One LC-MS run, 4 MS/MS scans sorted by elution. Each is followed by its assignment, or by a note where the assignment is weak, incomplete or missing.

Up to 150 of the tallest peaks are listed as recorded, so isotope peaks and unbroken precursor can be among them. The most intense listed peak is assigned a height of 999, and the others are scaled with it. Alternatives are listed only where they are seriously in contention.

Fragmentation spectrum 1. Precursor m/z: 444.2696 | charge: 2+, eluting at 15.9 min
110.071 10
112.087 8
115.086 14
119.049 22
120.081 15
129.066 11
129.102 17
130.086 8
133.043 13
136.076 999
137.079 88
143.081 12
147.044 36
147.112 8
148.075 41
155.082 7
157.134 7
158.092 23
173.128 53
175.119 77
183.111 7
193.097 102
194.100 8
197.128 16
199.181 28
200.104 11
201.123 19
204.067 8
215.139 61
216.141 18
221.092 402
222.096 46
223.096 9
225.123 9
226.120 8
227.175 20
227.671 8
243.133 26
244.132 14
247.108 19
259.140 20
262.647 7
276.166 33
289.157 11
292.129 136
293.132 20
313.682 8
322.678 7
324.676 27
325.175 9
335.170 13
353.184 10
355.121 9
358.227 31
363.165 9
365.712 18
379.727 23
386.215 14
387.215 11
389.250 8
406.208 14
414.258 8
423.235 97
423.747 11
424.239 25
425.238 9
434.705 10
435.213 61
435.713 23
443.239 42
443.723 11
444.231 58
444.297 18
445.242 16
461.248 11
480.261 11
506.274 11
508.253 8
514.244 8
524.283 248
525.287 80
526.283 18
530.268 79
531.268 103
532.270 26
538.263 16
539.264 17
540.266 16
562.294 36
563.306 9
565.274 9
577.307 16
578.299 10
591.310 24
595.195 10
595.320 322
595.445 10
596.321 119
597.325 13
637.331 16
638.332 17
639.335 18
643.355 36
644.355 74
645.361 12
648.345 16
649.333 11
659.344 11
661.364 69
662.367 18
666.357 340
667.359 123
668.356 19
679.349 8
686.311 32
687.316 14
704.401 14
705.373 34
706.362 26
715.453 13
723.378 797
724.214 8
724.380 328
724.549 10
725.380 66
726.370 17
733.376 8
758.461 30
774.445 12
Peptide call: LLVTSQAR
Estimated confidence: 0.75
Not ruled out: n/a
Peaks accounted for: y1 (175.119), y6 (661.364), y4-H2O (443.239), y5 (562.294), y6-H2O (643.355), a2 (199.181), y1-NH3 (158.092), b2 (227.175), y6 M+1 (662.367), y7 (774.445), y4 (461.248), imm R-NH3 (112.087)

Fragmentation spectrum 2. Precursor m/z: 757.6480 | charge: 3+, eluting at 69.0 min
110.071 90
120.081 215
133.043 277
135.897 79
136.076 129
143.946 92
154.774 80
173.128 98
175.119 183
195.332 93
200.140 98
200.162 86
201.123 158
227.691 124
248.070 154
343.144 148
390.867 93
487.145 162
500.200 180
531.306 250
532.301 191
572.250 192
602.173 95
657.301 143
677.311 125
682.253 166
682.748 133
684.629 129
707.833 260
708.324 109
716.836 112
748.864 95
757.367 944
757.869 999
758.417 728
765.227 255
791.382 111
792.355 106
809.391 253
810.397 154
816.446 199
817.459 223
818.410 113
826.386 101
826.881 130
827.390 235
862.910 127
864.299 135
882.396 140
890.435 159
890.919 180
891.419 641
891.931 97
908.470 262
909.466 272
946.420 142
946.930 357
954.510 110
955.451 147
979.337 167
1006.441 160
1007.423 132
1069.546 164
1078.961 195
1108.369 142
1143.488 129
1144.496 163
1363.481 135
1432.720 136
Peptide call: unknown

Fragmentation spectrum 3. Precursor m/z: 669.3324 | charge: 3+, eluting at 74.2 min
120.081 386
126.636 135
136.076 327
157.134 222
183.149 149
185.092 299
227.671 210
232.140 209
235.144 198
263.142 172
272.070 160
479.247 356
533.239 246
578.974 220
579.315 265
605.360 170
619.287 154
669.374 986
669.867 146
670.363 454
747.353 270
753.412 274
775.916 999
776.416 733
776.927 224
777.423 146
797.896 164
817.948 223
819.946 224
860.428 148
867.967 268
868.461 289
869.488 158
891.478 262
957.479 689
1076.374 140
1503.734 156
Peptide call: not identified

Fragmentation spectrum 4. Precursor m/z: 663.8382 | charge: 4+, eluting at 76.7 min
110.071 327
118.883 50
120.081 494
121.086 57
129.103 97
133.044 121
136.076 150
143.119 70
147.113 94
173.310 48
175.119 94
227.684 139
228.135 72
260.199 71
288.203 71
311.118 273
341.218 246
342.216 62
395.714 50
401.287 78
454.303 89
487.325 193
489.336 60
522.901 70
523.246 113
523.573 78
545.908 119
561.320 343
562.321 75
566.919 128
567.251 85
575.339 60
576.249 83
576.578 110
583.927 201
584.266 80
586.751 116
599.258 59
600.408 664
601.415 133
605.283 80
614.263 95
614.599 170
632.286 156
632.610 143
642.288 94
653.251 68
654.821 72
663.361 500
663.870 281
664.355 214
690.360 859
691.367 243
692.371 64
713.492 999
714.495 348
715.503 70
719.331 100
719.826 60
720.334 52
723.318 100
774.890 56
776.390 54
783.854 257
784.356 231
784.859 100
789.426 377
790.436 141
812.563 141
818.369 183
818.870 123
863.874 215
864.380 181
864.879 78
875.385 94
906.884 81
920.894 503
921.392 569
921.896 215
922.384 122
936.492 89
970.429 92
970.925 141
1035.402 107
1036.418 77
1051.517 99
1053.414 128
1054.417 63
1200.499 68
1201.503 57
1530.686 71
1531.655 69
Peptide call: (ac)-MHPDLSPHLHTEEC(cam)NVLINLLK
Estimated confidence: 0.99
Not ruled out: n/a
Monoisotopic mass: 2651.3200 Da
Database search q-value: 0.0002
Peaks accounted for: y6 (713.492), y5 (600.408), b15²⁺ M+1 (921.392), b15²⁺ (920.894), y6 M+1 (714.495), imm H (110.071), b2 (311.118), b13²⁺ (783.854), int LIN (341.218), b13²⁺ M+1 (784.356), b14²⁺ (863.874), b15²⁺ M+2 (921.896), y4 (487.325), b14²⁺ M+1 (864.380), b15³⁺ M+1 (614.599), y7 (812.563), b16²⁺ M+1 (970.925), y5 M+1 (601.415), imm C(cam) (133.044), b14³⁺ M+1 (576.578), b13²⁺ M+2 (784.859), b12²⁺ (719.331), b6 (723.318), y1-H2O (129.103), b15³⁺ (614.263), y1 (147.113), b16²⁺ (970.429), int LINL (454.303), b14³⁺ (576.249), b14²⁺ M+2 (864.879), b11²⁺ (654.821), y2 (260.199), y6 M+2 (715.503), b13³⁺ (522.901)

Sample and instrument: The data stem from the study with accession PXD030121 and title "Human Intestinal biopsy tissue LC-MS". The analysed material came from Homo sapiens. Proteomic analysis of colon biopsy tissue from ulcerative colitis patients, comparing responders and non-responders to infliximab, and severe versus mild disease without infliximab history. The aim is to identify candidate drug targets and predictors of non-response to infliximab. Experimental condition: material: colon biopsy tissue; clinical group: severe ulcerative colitis; treatment: none (no infliximab history). Cleavage enzyme: trypsin. Instrument and fragmentation method: Orbitrap Exploris 480, HCD.